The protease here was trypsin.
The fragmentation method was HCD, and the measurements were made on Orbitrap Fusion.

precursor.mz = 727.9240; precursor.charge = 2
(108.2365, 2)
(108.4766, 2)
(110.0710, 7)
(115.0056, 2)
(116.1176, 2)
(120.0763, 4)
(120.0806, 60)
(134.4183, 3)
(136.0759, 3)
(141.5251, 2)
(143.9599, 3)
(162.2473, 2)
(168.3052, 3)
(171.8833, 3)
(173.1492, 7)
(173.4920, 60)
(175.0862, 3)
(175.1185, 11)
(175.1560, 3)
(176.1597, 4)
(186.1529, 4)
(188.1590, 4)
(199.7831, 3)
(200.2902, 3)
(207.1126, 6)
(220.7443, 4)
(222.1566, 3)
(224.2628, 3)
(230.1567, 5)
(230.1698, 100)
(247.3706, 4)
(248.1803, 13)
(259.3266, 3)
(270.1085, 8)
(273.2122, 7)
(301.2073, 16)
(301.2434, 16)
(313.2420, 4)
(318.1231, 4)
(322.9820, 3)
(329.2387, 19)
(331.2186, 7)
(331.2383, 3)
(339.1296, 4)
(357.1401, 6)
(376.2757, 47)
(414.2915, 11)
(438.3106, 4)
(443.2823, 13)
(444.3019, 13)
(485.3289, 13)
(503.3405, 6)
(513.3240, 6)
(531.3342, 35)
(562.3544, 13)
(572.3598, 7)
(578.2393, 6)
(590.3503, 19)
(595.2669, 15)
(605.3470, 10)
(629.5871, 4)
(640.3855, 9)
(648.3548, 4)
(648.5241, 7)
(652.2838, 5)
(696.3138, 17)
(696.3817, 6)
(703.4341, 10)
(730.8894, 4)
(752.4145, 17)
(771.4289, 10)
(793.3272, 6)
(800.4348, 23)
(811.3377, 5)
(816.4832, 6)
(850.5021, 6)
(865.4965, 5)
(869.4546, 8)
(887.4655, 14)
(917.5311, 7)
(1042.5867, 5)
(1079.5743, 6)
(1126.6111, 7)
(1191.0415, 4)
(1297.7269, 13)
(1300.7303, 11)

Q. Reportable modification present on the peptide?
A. Affirmative: a TMT 6/10/11-plex tag on the N-terminus and a TMT 6/10/11-plex tag on K8.

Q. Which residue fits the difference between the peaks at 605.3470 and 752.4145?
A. The peaks are 147.0675 apart, matching phenylalanine (F) with residue mass 147.0684.

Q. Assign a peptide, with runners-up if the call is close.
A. [TMT6plex]-VNFIFNDK[TMT6plex] [very high, 99%]

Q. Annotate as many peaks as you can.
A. F immonium (120.08); intact tag (230.17); a1 (301.24); b1 (329.24); y1 (376.28); b2 (443.28); a3 (562.35); b3 (590.35); y3 (605.35); b4 (703.43); y4 (752.41); b5 (850.50); y5 (865.50); b7 (1079.57); y7 (1126.61)
Probable second peptide in the scan: [TMT6plex]-TLSPGDSFSTFDTPYC[Carbamidomethyl]R, charge 3, m/z 727.34; its peaks: y1 (175.12); b2 (444.30); b3 (531.33); y4 (595.27); y5 (696.31); b6 (800.43); y6 (811.34); b7 (887.47)